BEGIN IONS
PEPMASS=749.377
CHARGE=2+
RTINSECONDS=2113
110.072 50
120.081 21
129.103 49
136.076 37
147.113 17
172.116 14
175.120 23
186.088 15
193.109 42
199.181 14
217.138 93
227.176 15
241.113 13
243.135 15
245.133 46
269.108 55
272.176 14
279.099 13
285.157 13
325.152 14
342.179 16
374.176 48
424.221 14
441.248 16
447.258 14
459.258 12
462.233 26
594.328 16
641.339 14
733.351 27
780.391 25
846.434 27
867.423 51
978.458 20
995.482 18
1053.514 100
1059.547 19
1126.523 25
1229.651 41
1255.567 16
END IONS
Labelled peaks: {"269.108": "b2", "110.072": "Imm-H", "1229.651": "y12", "733.351": "y7", "846.434": "y8", "462.233": "y4", "175.120": "y1", "1059.547": "y10", "241.113": "a2", "285.157": "int GLN"}
ID: HMGLNVIGVDASER
Probability: 90%
PTMs: none
Explained intensity: 26%
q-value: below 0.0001
Observed mass: 1496.739 Da
Order not fixed by the main ion series: H1-M2, G3-L4, N5-V6, G8-D10, A11-E13

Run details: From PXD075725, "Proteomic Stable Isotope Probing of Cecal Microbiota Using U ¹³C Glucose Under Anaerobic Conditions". Digestion: trypsin. MS instrument: Orbitrap Fusion Lumos | fragmentation: HCD.